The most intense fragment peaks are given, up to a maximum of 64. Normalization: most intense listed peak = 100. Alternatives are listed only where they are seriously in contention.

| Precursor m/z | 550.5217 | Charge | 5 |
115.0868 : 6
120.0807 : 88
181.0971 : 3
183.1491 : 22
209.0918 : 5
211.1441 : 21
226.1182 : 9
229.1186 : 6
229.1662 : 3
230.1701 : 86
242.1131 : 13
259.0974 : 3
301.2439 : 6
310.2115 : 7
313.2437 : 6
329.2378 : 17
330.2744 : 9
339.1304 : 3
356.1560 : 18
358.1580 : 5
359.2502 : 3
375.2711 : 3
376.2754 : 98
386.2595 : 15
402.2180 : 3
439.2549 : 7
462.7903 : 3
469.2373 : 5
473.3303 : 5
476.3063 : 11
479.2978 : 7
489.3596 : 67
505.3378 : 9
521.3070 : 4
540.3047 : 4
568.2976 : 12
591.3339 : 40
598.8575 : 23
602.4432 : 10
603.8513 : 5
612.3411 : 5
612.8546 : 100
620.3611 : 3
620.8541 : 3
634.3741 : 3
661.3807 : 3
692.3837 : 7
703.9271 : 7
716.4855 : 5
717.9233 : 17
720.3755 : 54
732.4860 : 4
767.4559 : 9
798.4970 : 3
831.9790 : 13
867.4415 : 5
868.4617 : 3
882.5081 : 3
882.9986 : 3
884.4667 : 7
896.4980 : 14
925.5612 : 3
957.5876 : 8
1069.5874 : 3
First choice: [TMT6plex]-VFDEFK[TMT6plex]PLVEEP[Oxidation]QNLIK[TMT6plex]
Posterior probability: 70%
Identified fragments: [(120.08, "Imm-F"), (183.15, "internal-PL-CO"), (211.14, "internal-PL"), (229.12, "internal-VE"), (230.17, "cleaved tag"), (242.11, "internal-P[Oxidation]Q"), (301.24, "a1"), (310.21, "internal-PLV"), (329.24, "b1"), (356.16, "internal-P[Oxidation]QN"), (358.16, "internal-VEE"), (359.25, "y1-NH3"), (376.28, "y1"), (439.25, "internal-PLVE"), (469.24, "internal-P[Oxidation]QNL"), (476.31, "b2"), (479.30, "y6++"), (489.36, "y2"), (568.30, "internal-PLVEE"), (591.33, "b3"), (602.44, "y3"), (603.85, "b6-H2O++"), (612.85, "b6++"), (634.37, "internal-EFK[TMT6plex]"), (661.38, "b7++"), (692.38, "a4"), (716.49, "y4"), (717.92, "b8++"), (720.38, "b4"), (767.46, "b9++"), (831.98, "b10++"), (867.44, "b5"), (896.50, "b11++"), (957.59, "y6")]

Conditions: The biological material was derived from Homo sapiens. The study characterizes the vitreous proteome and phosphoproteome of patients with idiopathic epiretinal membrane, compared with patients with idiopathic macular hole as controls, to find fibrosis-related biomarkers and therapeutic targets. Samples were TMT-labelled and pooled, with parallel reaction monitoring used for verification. The sample: material: vitreous humor. The protease used was trypsin. Mass spectrometer: Orbitrap Exploris 480. Fragmentation method: HCD.